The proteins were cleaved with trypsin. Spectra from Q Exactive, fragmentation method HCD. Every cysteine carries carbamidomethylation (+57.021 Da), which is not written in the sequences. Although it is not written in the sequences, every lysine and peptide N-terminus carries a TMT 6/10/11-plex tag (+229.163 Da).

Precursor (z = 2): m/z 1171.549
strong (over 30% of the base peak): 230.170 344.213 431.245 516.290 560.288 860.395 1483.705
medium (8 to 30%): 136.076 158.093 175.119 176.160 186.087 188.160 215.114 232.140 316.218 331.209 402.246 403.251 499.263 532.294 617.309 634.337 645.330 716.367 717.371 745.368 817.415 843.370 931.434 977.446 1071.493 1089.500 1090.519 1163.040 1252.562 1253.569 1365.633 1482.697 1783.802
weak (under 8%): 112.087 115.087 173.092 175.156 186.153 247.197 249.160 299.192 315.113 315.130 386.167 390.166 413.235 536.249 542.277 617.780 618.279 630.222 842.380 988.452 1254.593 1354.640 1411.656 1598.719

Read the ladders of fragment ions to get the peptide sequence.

Neutral precursor mass: 2341.083 Da, from m/z 1171.549 at charge 2+.

y-ion series, C-terminus onward, starting at 19.018 (water plus a proton):
y1 175.119: +156.101 = R
y2 232.140: +57.021 = G
y3 331.209: +99.069 = V
y4 402.246: +71.037 = A
y5 516.290: +114.044 = N
y6 645.330: +129.040 = E
y7 716.367: +71.037 = A
y8 817.415: +101.048 = T
y9 977.446: +160.031 = C(+57.02)
y10 1090.519: +113.073 = L/I
y12 1354.640: +264.121 = possibly T + Y (order not shown)
y13 1411.656: +57.016 = G
y14 1482.697: +71.041 = A
Beyond the last y ion, up to the whole peptide (MH+): 859.39 = unidentified residues

b series from the N-terminal end, starting value H+ (1.007):
b1 344.213: +343.206 = N with the terminal +229.16
b2 431.245: +87.032 = S
b3 560.288: +129.043 = E
b4 617.309: +57.021 = G
b5 745.368: +128.059 = Q
b6 860.395: +115.027 = D
b7 931.434: +71.039 = A
b8 988.452: +57.018 = G
b9 1089.500: +101.048 = T
b10 1252.562: +163.062 = Y

Match: NSEGQDAGTYICTAENAVGR, calculated mass 2341.081 Da. These steps cannot tell L from I.

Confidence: very strong
Annotation: 175.12: y1, 232.14: y2, 331.21: y3, 402.25: y4, 516.29: y5, 645.33: y6, 716.37: y7, 817.42: y8, 977.45: y9, 1090.52: y10, 1354.64: y12, 1411.66: y13, 1482.70: y14, 344.21: b1, 431.25: b2, 560.29: b3, 617.31: b4, 745.37: b5, 860.40: b6, 931.43: b7, 988.45: b8, 1089.50: b9, 1252.56: b10, 158.09: y1-NH3, 215.11: y2-NH3, 499.26: y5-NH3, 413.24: b2-H2O, 542.28: b3-H2O, 842.38: b6-H2O, 843.37: b6-NH3, 1071.49: b9-H2O, 316.22: a1, 403.25: a2, 532.29: a3, 717.37: a5, 1163.04: precursor-NH3(2+), 173.09: TA internal, 186.09: GQ internal, 315.13: EGQ internal, 386.17: AENA internal, 112.09: immonium R-NH3, 136.08: immonium Y, 230.17: cleaved tag, 1253.57: b10 iso1, 1483.71: y14 iso1